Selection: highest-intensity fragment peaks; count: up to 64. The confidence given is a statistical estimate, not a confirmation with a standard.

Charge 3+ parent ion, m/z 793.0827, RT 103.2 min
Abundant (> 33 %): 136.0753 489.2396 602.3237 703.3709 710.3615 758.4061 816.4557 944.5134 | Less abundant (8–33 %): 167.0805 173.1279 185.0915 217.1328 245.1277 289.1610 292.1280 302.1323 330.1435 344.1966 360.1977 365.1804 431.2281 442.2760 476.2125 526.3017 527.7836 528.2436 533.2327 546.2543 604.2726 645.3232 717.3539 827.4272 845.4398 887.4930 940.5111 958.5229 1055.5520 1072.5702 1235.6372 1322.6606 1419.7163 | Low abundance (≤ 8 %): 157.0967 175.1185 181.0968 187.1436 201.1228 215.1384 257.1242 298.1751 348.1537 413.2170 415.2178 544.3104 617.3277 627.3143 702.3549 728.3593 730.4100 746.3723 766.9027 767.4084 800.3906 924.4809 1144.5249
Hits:
1) SLPFVSDVIPSYQGAITLEAGGR, probability 99%
Modified residues: none
Error: -2.6 ppm
Backbone bonds with an ion: 18 of 22
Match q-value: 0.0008
Taxon: Nitrososphaera viennensis
Precursor neutral mass: 2376.226 Da
Order not shown by the fragments: S1-L2, F4-V5, S6-D7
Labelled peaks:
y10 944.5134
y7 703.3709
y14^2+ 710.3615
y8 816.4557
imm Y 136.0753
y6 602.3237
y5 489.2396
a2 173.1279
y11 1072.5702
y14 1419.7163
internal-PFVSDV 645.3232
internal-PSYQ 476.2125
y4 360.1977
internal-PFVSD 546.2543
y9 887.4930
internal-PF 245.1277
internal-PS 185.0915
internal-PFV 344.1966
b8 845.4398
b8-H2O 827.4272
internal-PF-CO 217.1328
b9-H2O 940.5111
b9 958.5229
y3 289.1610
internal-PSYQGA 604.2726
internal-YQ 292.1280
internal-PS-H2O 167.0805
internal-VSD 302.1323
y12 1235.6372
b5-H2O 526.3017
y11-H2O^2+ 527.7836
internal-PSY-H2O 330.1435
y13 1322.6606
internal-PSYQG 533.2327
internal-PFVS 431.2281
y11-NH3 1055.5520
y1 175.1185
internal-PSY 348.1537
b7-H2O 728.3593
internal-IT-CO 187.1436
internal-PS-CO 157.0967
y15^2+ M+1 767.4084
b5 544.3104
b2 201.1228
internal-SDVI 415.2178
b7 746.3723
y15^2+ 766.9027
internal-IT 215.1384
b3 298.1751
internal-QGA 257.1242

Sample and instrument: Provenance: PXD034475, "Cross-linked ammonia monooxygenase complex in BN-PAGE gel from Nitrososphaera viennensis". Sample source (organism): Nitrososphaera viennensis EN76. Digestion was done with trypsin. Run on Q Exactive HF, fragmented with HCD.